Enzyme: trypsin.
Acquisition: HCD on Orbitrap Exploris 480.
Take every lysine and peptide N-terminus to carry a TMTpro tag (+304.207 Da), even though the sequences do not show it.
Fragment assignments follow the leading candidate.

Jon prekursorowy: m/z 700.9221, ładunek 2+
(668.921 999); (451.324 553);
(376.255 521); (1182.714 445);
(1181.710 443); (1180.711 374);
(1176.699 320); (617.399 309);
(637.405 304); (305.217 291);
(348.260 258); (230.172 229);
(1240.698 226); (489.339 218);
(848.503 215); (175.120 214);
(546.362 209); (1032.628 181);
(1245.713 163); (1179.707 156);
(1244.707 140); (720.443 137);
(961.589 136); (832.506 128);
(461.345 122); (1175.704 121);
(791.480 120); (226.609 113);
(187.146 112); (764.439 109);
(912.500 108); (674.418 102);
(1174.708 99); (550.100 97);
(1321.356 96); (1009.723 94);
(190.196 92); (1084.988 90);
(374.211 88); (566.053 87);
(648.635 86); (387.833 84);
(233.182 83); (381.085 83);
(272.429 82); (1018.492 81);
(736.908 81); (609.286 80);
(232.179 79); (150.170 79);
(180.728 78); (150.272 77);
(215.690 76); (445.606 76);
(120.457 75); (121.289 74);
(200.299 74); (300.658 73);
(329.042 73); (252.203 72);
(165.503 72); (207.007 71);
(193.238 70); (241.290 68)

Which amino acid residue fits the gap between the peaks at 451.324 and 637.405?
Subtraction gives 186.081, which matches the residue mass of tryptophan (W) (186.079).

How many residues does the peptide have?
Length: 7 residues.

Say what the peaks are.
451.324  y_1
637.405  y_2
912.500  y_5
376.255  b_1
489.339  b_2
546.362  b_3
617.399  b_4
764.439  b_5
720.443  y_3-64
791.480  y_4-64
848.503  y_5-64
961.589  y_6-64
348.260  a_1
461.345  a_2
668.921  precursor-64^2
305.217  intact tag

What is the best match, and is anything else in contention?
ALGAM(+15.99)WK
Estimated confidence: 99%

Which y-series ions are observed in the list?
y1, y2 and y5.

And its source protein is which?
E3 ubiquitin-protein ligase TRIM9 (Trim9, Q8C7M3), residues 265 to 271.

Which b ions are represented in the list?
b1, b2, b3, b4 and b5.

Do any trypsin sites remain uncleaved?
No missed sites.